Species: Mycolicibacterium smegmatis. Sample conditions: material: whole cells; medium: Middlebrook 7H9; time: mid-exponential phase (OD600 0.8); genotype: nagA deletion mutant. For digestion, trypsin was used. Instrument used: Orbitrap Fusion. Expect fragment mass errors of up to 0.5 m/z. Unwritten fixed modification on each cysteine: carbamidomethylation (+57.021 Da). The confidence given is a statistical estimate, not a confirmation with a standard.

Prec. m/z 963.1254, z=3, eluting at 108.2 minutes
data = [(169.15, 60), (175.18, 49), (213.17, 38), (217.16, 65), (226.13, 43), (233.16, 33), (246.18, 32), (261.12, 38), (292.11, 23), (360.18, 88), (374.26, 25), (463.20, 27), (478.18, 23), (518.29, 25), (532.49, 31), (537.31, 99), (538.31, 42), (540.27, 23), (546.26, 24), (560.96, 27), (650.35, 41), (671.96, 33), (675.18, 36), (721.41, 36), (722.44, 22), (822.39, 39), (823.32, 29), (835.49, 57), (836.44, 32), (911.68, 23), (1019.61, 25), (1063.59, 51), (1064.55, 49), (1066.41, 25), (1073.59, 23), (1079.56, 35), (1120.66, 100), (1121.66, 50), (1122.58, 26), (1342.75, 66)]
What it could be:
1) LMPDFWEFPTVSM[Oxidation]GLGPMNAIYQAR | 50%
2) LM[Oxidation]PDFWEFPTVSMGLGPMNAIYQAR | 40%
From protein: Pyruvate dehydrogenase E1 component (aceE, A0R0B0); Residues: 212-236
Assigned peaks for the leading candidate: {"y10": 1120.66, "y4": 537.31, "a2": 217.16, "y7": 835.49, "y9": 1063.59, "y10 iso1": 1121.66, "y1": 175.18, "y4 iso1": 538.31, "y5": 650.35, "y6": 721.41, "y7 iso1": 836.44, "y2": 246.18, "y9++": 532.49, "y10++": 560.96, "b8": 1066.41, "y3": 374.26, "y17++": 911.68}